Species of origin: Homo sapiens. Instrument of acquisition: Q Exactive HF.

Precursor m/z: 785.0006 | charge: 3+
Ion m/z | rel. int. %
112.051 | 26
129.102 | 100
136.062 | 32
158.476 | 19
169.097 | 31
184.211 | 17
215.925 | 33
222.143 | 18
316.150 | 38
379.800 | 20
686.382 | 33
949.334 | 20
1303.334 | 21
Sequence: not identified
Precursor neutral mass: 2351.980 Da